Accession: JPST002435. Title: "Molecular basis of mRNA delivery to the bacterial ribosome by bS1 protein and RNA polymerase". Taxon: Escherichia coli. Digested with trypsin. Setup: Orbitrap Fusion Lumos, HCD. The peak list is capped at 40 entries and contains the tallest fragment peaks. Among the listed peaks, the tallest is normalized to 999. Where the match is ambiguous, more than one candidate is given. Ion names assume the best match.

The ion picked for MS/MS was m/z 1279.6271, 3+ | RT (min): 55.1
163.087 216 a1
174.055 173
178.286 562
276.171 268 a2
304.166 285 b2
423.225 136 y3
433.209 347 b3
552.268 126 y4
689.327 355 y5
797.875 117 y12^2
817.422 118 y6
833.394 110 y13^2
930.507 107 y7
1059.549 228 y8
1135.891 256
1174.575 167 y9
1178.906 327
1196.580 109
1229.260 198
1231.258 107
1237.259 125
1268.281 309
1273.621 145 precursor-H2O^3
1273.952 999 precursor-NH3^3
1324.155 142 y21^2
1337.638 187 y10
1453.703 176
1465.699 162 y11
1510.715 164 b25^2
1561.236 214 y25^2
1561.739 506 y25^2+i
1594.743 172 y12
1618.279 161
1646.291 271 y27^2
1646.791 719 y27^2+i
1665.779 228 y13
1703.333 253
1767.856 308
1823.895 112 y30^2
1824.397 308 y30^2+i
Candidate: W(kyn)LELGLTDEEKQNQLEQLAEQYDELKHEFEK
Chance of being right: 90%
PTMs: oxidation to kynurenine on W1
Calculated mass: 3835.8428 Da
Precursor neutral mass: 3835.859 Da